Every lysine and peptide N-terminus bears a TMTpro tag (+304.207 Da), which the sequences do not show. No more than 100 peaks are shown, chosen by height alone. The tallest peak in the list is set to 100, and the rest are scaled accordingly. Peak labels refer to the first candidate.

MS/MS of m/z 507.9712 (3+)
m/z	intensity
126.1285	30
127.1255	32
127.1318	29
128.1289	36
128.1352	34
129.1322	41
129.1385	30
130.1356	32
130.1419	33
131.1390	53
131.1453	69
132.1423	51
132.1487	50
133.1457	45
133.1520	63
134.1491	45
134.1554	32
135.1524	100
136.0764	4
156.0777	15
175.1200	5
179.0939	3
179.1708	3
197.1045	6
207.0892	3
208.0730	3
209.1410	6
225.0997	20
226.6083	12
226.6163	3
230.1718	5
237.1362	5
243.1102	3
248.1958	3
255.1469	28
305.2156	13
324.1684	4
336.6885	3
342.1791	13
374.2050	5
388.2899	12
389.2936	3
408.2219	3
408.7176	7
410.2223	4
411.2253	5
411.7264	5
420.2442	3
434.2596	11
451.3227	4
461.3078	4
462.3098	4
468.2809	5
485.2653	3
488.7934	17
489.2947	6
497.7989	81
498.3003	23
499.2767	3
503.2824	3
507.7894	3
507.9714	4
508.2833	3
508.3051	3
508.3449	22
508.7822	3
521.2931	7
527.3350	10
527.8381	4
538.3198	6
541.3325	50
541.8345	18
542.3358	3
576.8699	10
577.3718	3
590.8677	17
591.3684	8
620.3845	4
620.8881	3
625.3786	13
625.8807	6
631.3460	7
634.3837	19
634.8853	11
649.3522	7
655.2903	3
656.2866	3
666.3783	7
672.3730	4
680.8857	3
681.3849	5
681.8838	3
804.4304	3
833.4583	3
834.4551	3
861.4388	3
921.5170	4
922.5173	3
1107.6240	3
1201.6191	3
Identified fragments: y2 255.1469; y3 342.1791; b1 434.2596; b2 521.2931; b3 649.3522; b4 2+ 541.3325; b5 2+ 590.8677; b6 2+ 634.3837; y2-H2O 237.1362; y3-H2O 324.1684; b2-H2O 503.2824; b3-H2O 631.3460; b6-H2O 2+ 625.3786; parent 3+ 507.9714; cleaved tag 305.2156; reporter 126.1285; reporter 127.1255; reporter 127.1318; reporter 128.1289; reporter 128.1352; reporter 129.1322; reporter 129.1385; reporter 130.1356; reporter 130.1419; reporter 131.1390; reporter 131.1453; reporter 132.1423; reporter 132.1487; reporter 133.1457; reporter 133.1520; reporter 134.1491; reporter 134.1554; reporter 135.1524; parent 3+ isotope 508.3051; b4 2+ isotope 541.8345; b4 2+ 2nd isotope 542.3358; b5 2+ isotope 591.3684; b6-H2O 2+ isotope 625.8807; b6 2+ isotope 634.8853
Match: ESQKVSHV (99%)
Chemical formula: C54[13C]14H114N14[15N]4O20 | Theoretical neutral mass: 1520.8808 Da | Matched intensity: 72% | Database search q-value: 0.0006 | Protein: Protein FAM110B (Fam110b, Q8C739) | Residues: 359-366 | Precursor neutral mass: 1520.892 Da | Order not shown by the fragments: H7-V8

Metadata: Sample from Mus musculus. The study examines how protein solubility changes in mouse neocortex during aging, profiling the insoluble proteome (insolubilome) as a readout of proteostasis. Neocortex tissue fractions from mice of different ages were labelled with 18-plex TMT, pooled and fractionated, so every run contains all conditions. Proteins were cut into peptides with trypsin. The instrument in this experiment was Orbitrap Exploris 480; ions were fragmented by HCD.